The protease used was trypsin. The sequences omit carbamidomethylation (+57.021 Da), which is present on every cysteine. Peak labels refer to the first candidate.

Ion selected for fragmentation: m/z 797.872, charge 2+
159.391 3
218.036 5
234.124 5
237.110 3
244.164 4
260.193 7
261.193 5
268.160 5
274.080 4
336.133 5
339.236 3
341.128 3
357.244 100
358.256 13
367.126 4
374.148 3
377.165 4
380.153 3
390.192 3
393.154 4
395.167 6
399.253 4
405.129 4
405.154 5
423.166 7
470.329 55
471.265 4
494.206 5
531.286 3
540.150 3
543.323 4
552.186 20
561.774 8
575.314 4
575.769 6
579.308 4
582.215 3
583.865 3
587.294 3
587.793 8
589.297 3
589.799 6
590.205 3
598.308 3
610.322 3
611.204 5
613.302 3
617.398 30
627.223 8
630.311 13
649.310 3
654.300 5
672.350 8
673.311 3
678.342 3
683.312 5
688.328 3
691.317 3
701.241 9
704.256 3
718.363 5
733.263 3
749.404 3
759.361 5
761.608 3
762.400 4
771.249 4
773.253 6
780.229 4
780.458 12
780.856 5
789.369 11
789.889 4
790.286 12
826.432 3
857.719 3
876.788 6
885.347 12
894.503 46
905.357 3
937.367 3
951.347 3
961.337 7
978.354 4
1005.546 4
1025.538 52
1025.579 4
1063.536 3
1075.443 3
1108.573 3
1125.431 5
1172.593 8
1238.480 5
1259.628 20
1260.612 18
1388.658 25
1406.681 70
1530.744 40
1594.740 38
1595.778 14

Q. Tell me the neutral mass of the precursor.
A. In daltons, 1593.729, from (m/z − 1.00728) × 2.

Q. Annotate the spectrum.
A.
ion	m/z
y2	260.193
b3	336.133
y3-H2O	339.236
y3	357.244
b4-H2O	405.154
b4	423.166
y4	470.329
b5-H2O	552.186
y10-CH4SO++	598.308
y5	617.398
y10++	630.311
b6	701.241
y6	780.458
precursor-NH3++	789.369
y7	894.503
b8-NH3	961.337
b8	978.354
y8	1025.538
y9-CH4SO	1108.573
b9	1125.431
y9	1172.593
b10	1238.480
y10	1259.628
y11-H2O	1388.658
y11	1406.681
precursor	1594.740

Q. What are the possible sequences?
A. GMFSM[Oxidation]MNYFLPLK
Est. probability: 0.99

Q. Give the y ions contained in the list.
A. y2, y3, y4, y5, y6, y7, y8, y9, y10 and y11.